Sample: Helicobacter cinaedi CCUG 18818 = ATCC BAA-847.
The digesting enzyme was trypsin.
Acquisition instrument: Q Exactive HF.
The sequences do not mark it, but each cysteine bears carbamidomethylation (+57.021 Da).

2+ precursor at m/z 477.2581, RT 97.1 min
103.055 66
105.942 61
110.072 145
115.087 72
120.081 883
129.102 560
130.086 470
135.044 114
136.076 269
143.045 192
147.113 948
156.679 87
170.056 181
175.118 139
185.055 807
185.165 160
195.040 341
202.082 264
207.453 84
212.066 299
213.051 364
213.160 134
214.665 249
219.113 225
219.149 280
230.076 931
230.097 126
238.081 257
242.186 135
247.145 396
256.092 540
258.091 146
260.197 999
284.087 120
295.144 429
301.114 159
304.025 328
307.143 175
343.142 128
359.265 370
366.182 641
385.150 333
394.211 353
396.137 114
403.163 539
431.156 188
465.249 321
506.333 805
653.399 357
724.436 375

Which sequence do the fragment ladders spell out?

A neutral mass of 952.502 Da follows from the precursor at m/z 477.2581 with charge 2+.

y ladder, starting at 19.018 for water plus a proton, read from the C-terminus:
y1 147.113: +128.095 = K
y2 260.197: +113.084 = L/I
y3 359.265: +99.068 = V
y4 506.333: +147.068 = F
y5 653.399: +147.066 = F
y6 724.436: +71.037 = A
Whole peptide (MH+) minus the last y ion: 229.07 = possibly D + N (order not shown)

b series, N-terminal end first, starting from the mass of a proton (1.007):
b2 230.076: +229.069 = possibly D + N (order not shown)
b3 301.114: +71.038 = A

These singly charged ions give only part of the sequence: {229.069}AFFVLK. L = Leu or Ile.

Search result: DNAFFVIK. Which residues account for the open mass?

DN weighs 229.070, for the gap of 229.069.
Its calculated mass is 952.502 Da, and the precursor gives 952.502.

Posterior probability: 0.99
Fragment matches:
ion	m/z
y(2)	260.197
y(1)	147.113
b(2)	230.076
immonium F	120.081
y(4)	506.333
internal-AFF	366.182
y(1)-H2O	129.102
y(1)-NH3	130.086
internal-FF	295.144
internal-FV	247.145
y(6)	724.436
y(3)	359.265
b(2)-NH3	213.051
y(5)	653.399
internal-FFV	394.211
internal-AFFV	465.249
b(2)-H2O	212.066
internal-FV-CO	219.149
a(2)	202.082
internal-AF	219.113
b(4)-NH3	431.156
internal-VI-CO	185.165
b(3)	301.114
y(2)-H2O	242.186
internal-VI	213.160
b(3)-NH3	284.087